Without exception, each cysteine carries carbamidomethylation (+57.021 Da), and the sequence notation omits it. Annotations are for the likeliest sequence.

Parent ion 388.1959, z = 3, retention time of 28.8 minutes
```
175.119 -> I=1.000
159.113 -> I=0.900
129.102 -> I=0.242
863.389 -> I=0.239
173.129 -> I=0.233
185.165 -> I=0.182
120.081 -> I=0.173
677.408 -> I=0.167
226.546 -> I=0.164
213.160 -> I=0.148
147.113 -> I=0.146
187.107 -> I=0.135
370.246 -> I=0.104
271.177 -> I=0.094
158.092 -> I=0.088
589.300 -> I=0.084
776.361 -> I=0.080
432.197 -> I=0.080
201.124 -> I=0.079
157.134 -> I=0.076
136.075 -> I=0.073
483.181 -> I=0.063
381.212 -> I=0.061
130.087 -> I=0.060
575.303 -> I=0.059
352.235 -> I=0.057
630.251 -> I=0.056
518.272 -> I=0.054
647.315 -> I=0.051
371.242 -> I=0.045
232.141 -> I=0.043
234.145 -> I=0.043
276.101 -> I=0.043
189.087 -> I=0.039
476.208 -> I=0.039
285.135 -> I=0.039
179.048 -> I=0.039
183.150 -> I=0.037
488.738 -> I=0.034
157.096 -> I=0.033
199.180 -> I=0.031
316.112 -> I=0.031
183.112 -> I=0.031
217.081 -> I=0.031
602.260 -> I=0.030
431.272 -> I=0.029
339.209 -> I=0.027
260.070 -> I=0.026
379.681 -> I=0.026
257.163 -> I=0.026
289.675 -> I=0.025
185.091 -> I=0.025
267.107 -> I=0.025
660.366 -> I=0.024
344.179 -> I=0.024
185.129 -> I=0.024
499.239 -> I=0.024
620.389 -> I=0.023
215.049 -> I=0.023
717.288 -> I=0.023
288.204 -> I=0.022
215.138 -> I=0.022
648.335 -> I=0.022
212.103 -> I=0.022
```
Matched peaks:
  147.113 y1 +K
  234.145 y2 +S
  381.212 y3 +F
  518.272 y4 +H
  647.315 y5 +E
  776.361 y6 +E
  863.389 y7 +S
  432.197 y7^2
  488.738 y8^2 +L
  187.107 b2 +SV
  129.102 y1-H2O
  130.087 y1-NH3
  159.113 a2
  483.181 internal-SEEH
  120.081 Imm-F
Matches: {"SVLSEEHFSK": 0.99}
Intensity explained: 39%; Backbone bonds with an ion: 8 of 9; Protein match: Methionine synthase (Ferpe_0975, H9UC42); Precursor neutral mass: 1161.566 Da; Order taken from the database: S1-V2

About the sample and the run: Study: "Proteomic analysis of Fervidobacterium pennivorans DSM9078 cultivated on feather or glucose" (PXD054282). Source organism: Fervidobacterium pennivorans DSM 9078. Experimental condition: strain: DSM 9078; genome: CP003260. The digesting enzyme was trypsin. Data were collected on Orbitrap Exploris 480.